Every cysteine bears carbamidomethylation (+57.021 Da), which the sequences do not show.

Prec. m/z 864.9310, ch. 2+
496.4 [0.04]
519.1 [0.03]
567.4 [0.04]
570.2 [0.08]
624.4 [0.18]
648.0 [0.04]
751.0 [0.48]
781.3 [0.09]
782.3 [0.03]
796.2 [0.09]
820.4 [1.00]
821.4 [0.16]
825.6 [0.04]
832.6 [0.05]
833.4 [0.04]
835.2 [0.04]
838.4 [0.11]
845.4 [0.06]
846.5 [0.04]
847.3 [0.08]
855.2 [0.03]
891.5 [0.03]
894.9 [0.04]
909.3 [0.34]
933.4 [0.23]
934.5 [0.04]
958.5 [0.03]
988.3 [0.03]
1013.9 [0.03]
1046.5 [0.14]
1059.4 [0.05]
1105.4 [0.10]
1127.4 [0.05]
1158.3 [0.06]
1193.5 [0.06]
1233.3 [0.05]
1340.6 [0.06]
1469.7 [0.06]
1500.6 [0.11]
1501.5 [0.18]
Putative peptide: MQEFM(ox)ILPVGASSFR (confidence 0.90)
Mods: oxidation on M5
Molecular formula: C77H121N19O22S2
Precursor error: +5.8 ppm
Intensity explained: 57%
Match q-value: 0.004
Peptide ends: one end was not made by the enzyme
Stretches of unproven order: M1-Q2, P8-V9, G10-R15
Ion assignments: y6 = 624.4, y8 = 820.4, y9 = 933.4, y10 = 1046.5, y11 = 1193.5, y12 = 1340.6, y13 = 1469.7, b6 = 796.2, b7 = 909.3, b9 = 1105.4, b4-17 = 519.1, b7-18 = 891.5, b8-18 = 988.3, y8 isotope = 821.4, y9 isotope = 934.5

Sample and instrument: The analysed material came from Mus musculus. Sample conditions: run type: fraction series; material: testis; extract: phosphopeptides, SCX-IMAC enrichment; fraction: 6. Protease for the digest: trypsin. The spectra come from LTQ Orbitrap, and fragmentation was by CID. Fragment tolerance: 0.5 m/z.